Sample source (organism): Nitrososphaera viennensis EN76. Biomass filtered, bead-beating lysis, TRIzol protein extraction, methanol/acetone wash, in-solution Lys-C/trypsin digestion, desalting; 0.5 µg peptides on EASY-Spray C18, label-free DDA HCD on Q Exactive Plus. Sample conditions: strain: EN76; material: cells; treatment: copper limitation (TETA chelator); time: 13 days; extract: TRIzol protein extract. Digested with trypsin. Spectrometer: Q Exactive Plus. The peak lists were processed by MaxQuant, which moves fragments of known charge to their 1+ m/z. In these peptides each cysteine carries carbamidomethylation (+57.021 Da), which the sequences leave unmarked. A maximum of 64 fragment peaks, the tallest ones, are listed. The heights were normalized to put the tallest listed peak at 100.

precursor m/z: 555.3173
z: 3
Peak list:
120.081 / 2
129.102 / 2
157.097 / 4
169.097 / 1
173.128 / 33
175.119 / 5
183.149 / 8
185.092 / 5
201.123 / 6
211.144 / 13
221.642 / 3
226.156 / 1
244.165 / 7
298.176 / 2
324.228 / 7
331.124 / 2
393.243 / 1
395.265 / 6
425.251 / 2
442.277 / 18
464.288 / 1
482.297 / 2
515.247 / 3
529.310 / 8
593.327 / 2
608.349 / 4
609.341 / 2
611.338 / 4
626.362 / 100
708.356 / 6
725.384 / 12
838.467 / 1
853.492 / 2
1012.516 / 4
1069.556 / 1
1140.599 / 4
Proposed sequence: SIPLIASENIPSPAVR
Match probability: 99%
Competing matches: n/a
Mods: none; Molecular formula: C74H126N20O23; Precursor mass error: -0.2 ppm; Matched intensity: 86%; Bond coverage: 9 of 15; Source protein: Serine hydroxymethyltransferase (glyA, A0A060HMT8); Position in protein: 43-58; Protein's organism: Nitrososphaera viennensis; Measured neutral mass: 1662.930 Da; Order not shown by the fragments: S1-I2, S7-E8, N9-I10, P13-V15
Fragment annotation: 175.12 [y1], 442.28 [y4], 221.64 [y4(2+)], 529.31 [y5], 626.36 [y6], 853.49 [y8], 1069.56 [y10], 1140.60 [y11], 201.12 [b2], 298.18 [b3], 425.25 [y4-17], 608.35 [y6-18], 609.34 [y6-17], 173.13 [a2], 157.10 [internal PS-28], 169.10 [internal PA], 183.15 [internal IP-28], 185.09 [internal PS], 211.14 [internal IP], 324.23 [internal IPL], 331.12 [internal SEN], 395.27 [internal PLIA], 482.30 [internal PLIAS], 611.34 [internal PLIASE]